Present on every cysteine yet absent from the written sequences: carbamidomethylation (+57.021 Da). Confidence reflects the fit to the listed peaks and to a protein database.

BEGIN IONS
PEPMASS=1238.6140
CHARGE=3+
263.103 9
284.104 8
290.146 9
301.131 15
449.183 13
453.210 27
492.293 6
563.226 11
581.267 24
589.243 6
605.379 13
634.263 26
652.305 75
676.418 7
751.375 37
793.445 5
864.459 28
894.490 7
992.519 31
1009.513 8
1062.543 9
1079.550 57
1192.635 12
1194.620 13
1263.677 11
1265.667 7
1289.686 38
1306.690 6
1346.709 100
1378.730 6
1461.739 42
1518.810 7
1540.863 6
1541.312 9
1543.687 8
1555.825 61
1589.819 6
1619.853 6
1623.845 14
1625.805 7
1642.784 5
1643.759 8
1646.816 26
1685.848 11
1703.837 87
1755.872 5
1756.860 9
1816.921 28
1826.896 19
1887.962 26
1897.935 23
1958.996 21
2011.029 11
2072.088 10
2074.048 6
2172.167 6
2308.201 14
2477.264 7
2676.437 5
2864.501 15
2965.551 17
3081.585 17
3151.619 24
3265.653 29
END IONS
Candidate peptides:
* DFWNADTGMLAALHVLAALGGQDGPLSQLVAQYDR (99%)
Modifications: none
Matched intensity: 76%
Backbone bonds with an ion: 27 of 34
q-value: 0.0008
Protein: Phosphomannomutase/phosphoglucomutase (algC, A0ABY3Z534)
Location: 334-368
Organism: Streptomyces rimosus
Residues whose order the peaks leave open: D1-F2, G8-M9, L10-L13, G21-Q22, D34-R35
Annotation: b2 = 263.103; y2 = 290.146; int. WN = 301.131; b3 = 449.183; y3 = 453.210; b4 = 563.226; y4 = 581.267; b5 = 634.263; y5 = 652.305; y6 = 751.375; y7 = 864.459; y8 = 992.519; y9 = 1079.550; y10 = 1192.635; y11 = 1289.686; y12 = 1346.709; y13 = 1461.739; b14 = 1543.687; b15 = 1642.784; y15 = 1646.816; y16 = 1703.837; b16 = 1755.872; y17 = 1816.921; b17 = 1826.896; y18 = 1887.962; b18 = 1897.935; y19 = 1958.996; b19 = 2011.029; y20 = 2072.088; y22 = 2308.201; y26 = 2676.437; y28 = 2864.501; y29 = 2965.551; y31 = 3151.619; y32 = 3265.653

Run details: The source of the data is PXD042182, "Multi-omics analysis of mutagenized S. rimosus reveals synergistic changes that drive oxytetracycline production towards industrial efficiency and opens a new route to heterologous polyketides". Species of origin: Streptomyces rimosus subsp. rimosus. Proteolysis was carried out with trypsin. Note that the instrument was Q Exactive HF. Fragments with a clear isotope pattern were recalculated as singly charged ions.